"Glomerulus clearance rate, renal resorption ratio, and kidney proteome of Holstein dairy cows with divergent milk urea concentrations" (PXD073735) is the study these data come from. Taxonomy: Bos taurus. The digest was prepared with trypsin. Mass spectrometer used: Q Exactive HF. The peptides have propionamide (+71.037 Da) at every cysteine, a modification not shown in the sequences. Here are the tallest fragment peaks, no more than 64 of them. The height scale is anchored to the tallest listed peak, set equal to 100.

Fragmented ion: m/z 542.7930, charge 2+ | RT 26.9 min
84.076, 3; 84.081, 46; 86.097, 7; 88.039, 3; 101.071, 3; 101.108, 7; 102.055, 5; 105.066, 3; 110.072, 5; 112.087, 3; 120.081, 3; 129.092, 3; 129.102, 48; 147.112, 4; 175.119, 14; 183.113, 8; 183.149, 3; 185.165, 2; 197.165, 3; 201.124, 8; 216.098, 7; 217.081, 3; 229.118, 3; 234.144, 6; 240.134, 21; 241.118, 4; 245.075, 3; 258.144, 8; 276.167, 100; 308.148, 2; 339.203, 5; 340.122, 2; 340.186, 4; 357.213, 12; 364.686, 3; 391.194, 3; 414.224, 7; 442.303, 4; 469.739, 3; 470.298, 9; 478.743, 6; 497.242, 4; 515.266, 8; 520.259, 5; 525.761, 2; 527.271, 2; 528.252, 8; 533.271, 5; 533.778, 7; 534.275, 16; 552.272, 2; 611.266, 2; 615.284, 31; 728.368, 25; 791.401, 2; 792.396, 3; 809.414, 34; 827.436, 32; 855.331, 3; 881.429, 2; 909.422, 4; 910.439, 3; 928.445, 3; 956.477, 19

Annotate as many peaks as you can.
{"y(1) +R": 175.12, "y(2) +T": 276.17, "y(3) +D": 391.19, "y(4) +H": 528.25, "y(5) +S": 615.28, "y(5)^2": 308.15, "y(6) +I": 728.37, "y(6)^2": 364.69, "y(7) +V": 827.44, "y(7)^2": 414.22, "y(8) +E": 956.48, "y(8)^2": 478.74, "b(2) +KE": 258.14, "b(3) +V": 357.21, "b(4) +I": 470.30, "b(7) +SHD": 809.41, "y(8)-H2O^2": 469.74, "b(2)-H2O": 240.13, "b(2)-NH3": 241.12, "b(3)-H2O": 339.20, "b(3)-NH3": 340.19, "b(7)-H2O": 791.40, "a(1)": 101.11, "a(4)": 442.30, "p-NH3^2": 534.28, "int. IS-H2O": 183.11, "int. IS": 201.12, "int. DT": 217.08, "int. EV": 229.12, "K-NH3 immonium": 84.08, "L/I immonium": 86.10, "D immonium": 88.04, "E immonium": 102.06, "H immonium": 110.07, "R-NH3 immonium": 112.09}

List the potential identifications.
{"KEVISHDTR": 0.99}

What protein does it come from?
NADH-cytochrome b5 reductase 3 (CYB5R3, P07514), residues 50 to 58.